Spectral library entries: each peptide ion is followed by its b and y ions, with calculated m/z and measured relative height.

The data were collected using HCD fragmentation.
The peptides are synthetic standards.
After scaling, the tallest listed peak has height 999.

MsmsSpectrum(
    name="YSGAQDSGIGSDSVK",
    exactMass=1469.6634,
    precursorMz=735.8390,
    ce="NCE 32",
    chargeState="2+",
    mz_array=[147.113, 246.181, 251.103, 308.124, 333.213, 379.161, 448.240, 507.220, 535.272, 546.762, 592.294, 622.247, 654.307, 705.378, 709.279, 762.399, 766.300, 849.431, 879.384, 964.458, 1092.517, 1163.554, 1220.575, 1307.607, 1324.565],
    intensity_array=[158, 66, 257, 343, 218, 190, 120, 72, 160, 53, 962, 38, 40, 179, 15, 559, 22, 842, 19, 999, 430, 161, 387, 200, 15],
    ann=["y1", "y2", "b2", "b3", "y3", "b4", "y4", "b5", "y5", "y11 2+", "y6", "b6", "y14 2+", "y7", "b7", "y8", "b8", "y9", "b9", "y10", "y11", "y12", "y13", "y14", "b14"]
)

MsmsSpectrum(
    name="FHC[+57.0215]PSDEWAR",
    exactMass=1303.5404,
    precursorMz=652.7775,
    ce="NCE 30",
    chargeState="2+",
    mz_array=[175.119, 285.135, 432.235, 445.165, 510.714, 561.278, 579.243, 763.337, 860.390, 1020.420],
    intensity_array=[64, 881, 21, 424, 69, 113, 216, 47, 930, 999],
    ann=["y1", "b2", "y3", "b3", "y8 2+", "y4", "y9 2+", "y6", "y7", "y8"]
)

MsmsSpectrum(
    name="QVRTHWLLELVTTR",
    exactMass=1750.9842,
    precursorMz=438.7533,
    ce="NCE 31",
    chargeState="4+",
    mz_array=[175.119, 189.111, 238.645, 276.167, 311.675, 377.214, 404.714, 461.256, 476.283, 517.798, 582.320, 589.367, 622.342, 638.862, 808.421, 921.505, 1163.632],
    intensity_array=[180, 11, 19, 129, 13, 999, 380, 506, 285, 299, 637, 63, 244, 79, 58, 66, 43],
    ann=["y1", "y3 2+", "y4 2+", "y2", "b5 2+", "y3", "b6 2+", "b7 2+", "y4", "b8 2+", "b9 2+", "y5", "b5", "b10 2+", "b6", "b7", "b9"]
)

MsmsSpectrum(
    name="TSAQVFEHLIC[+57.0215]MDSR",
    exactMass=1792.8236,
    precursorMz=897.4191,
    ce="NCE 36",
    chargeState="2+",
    mz_array=[175.119, 189.087, 262.151, 388.183, 487.251, 668.249, 781.333, 894.417, 1031.476, 1160.519, 1307.587],
    intensity_array=[395, 328, 999, 369, 74, 311, 403, 279, 315, 246, 418],
    ann=["y1", "b2", "y2", "b4", "b5", "y5", "y6", "y7", "y8", "y9", "y10"]
)

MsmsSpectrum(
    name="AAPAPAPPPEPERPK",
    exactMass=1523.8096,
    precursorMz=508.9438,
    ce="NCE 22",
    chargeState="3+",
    mz_array=[143.081, 147.113, 200.637, 240.134, 244.166, 311.171, 313.685, 400.267, 408.224, 426.732, 475.259, 479.261, 523.785, 529.309, 559.304, 576.314, 607.830, 626.362, 643.349, 691.875, 755.405, 852.457, 899.462, 949.510, 1046.563],
    intensity_array=[85, 4, 3, 89, 4, 113, 106, 3, 5, 12, 25, 21, 432, 4, 26, 5, 999, 149, 98, 386, 12, 57, 3, 17, 15],
    ann=["b2", "y1", "y3 2+", "b3", "y2", "b4", "y5 2+", "y3", "b5", "y7 2+", "y8 2+", "b6", "y9 2+", "y4", "y10 2+", "b7", "y11 2+", "y5", "y12 2+", "y13 2+", "y6", "y7", "b10", "y8", "y9"]
)

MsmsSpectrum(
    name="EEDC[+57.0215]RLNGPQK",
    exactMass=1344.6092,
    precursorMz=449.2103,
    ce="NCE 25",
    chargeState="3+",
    mz_array=[147.113, 186.616, 215.126, 259.092, 272.148, 275.171, 328.690, 372.224, 374.119, 406.741, 429.246, 486.756, 487.703, 543.289, 544.269, 608.791, 656.373, 917.378],
    intensity_array=[120, 21, 35, 22, 11, 14, 6, 100, 5, 257, 319, 535, 2, 261, 999, 118, 49, 2],
    ann=["y1", "y3 2+", "y4 2+", "b2", "y5 2+", "y2", "y6 2+", "y3", "b3", "y7 2+", "y4", "y8 2+", "b8 2+", "y5", "y9 2+", "y10 2+", "y6", "b7"]
)

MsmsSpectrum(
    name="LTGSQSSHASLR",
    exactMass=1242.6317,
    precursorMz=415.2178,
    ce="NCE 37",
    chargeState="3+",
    mz_array=[175.119, 215.139, 288.203, 292.169, 335.685, 375.235, 379.201, 435.209, 443.230, 446.272, 486.746, 487.251, 515.257, 565.781, 583.331, 670.363, 757.395, 869.411, 885.454, 972.486],
    intensity_array=[523, 124, 73, 297, 141, 343, 101, 110, 43, 698, 161, 33, 155, 41, 505, 536, 999, 43, 147, 60],
    ann=["y1", "b2", "y2", "y5 2+", "y6 2+", "y3", "y7 2+", "b9 2+", "y8 2+", "y4", "y9 2+", "b5", "y10 2+", "y11 2+", "y5", "y6", "y7", "b9", "y8", "y9"]
)

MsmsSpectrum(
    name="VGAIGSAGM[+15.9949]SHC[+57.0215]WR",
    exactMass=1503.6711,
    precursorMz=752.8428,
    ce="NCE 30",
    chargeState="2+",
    mz_array=[157.097, 175.119, 228.134, 341.218, 361.198, 398.240, 475.192, 510.711, 521.229, 554.227, 556.309, 582.737, 639.279, 658.288, 674.798, 703.309, 745.320, 892.355, 949.377, 984.457, 1020.414, 1107.446, 1164.467, 1277.551],
    intensity_array=[257, 152, 934, 161, 152, 26, 28, 29, 217, 114, 27, 401, 473, 178, 189, 307, 259, 43, 419, 43, 277, 255, 999, 35],
    ann=["b2", "y1", "b3", "b4", "y2", "b5", "y7 2+", "y8 2+", "y3", "y9 2+", "b7", "y10 2+", "y11 2+", "y4", "y12 2+", "y13 2+", "y5", "y6", "y7", "b11", "y8", "y9", "y10", "y11"]
)

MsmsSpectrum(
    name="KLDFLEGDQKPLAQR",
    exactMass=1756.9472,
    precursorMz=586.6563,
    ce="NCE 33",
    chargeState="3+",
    mz_array=[175.119, 242.186, 292.679, 303.178, 356.727, 373.708, 374.215, 420.756, 478.270, 487.299, 504.282, 506.780, 571.302, 584.352, 617.366, 627.844, 692.877, 701.378, 712.446, 728.396, 746.408, 758.891, 803.430, 815.433, 840.505, 918.457, 955.532, 1012.553, 1046.515, 1141.596, 1174.610, 1254.680],
    intensity_array=[150, 43, 192, 34, 43, 5, 117, 34, 7, 79, 34, 50, 47, 999, 41, 52, 6, 51, 54, 9, 33, 108, 11, 65, 33, 69, 12, 51, 27, 33, 4, 5],
    ann=["y1", "b2", "y5 2+", "y2", "y6 2+", "b6 2+", "y3", "y7 2+", "y8 2+", "y4", "b4", "y9 2+", "y10 2+", "y5", "b5", "y11 2+", "b12 2+", "y12 2+", "y6", "b13 2+", "b6", "y13 2+", "b7", "y14 2+", "y7", "b8", "y8", "y9", "b9", "y10", "b10", "y11"]
)

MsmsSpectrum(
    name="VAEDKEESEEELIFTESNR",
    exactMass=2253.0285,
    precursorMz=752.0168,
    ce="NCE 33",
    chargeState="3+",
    mz_array=[171.113, 175.119, 289.162, 300.155, 376.194, 505.237, 573.743, 606.284, 638.265, 672.320, 753.353, 801.362, 866.437, 979.521, 1017.437, 1108.563, 1146.480, 1275.522, 1388.606],
    intensity_array=[140, 154, 20, 21, 145, 184, 98, 443, 175, 68, 999, 79, 375, 102, 89, 26, 97, 171, 36],
    ann=["b2", "y1", "y2", "b3", "y3", "y4", "b10 2+", "y5", "b11 2+", "b6", "y6", "b7", "y7", "y8", "b9", "y9", "b10", "b11", "b12"]
)

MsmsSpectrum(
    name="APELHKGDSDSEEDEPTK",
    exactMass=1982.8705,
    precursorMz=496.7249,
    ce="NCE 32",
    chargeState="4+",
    mz_array=[147.113, 169.097, 173.110, 248.160, 298.140, 345.213, 350.833, 424.717, 474.256, 525.746, 548.283, 569.262, 589.283, 633.784, 698.305, 718.325, 755.818, 847.368],
    intensity_array=[438, 181, 85, 233, 133, 999, 55, 61, 152, 296, 56, 403, 615, 359, 90, 501, 120, 68],
    ann=["y1", "b2", "y3 2+", "y2", "b3", "y3", "b10 3+", "b8 2+", "y4", "b10 2+", "b5", "b11 2+", "y5", "b12 2+", "b13 2+", "y6", "b14 2+", "y7"]
)

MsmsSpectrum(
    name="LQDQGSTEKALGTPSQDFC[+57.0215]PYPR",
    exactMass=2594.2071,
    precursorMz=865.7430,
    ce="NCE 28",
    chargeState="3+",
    mz_array=[175.119, 242.150, 272.172, 357.177, 485.235, 529.759, 532.288, 542.257, 633.782, 665.336, 692.318, 839.387, 954.414, 987.474, 1027.486, 1055.997, 1082.472, 1169.504, 1171.595, 1177.540, 1266.557, 1329.664, 1424.626],
    intensity_array=[59, 597, 170, 167, 92, 124, 359, 97, 999, 89, 189, 254, 255, 116, 122, 191, 130, 292, 128, 620, 692, 298, 198],
    ann=["y1", "b2", "y2", "b3", "b4", "b10 2+", "y4", "b5", "y10 2+", "b13 2+", "y5", "y6", "y7", "b9", "y18 2+", "y19 2+", "y8", "y9", "b11", "y21 2+", "y10", "b13", "y12"]
)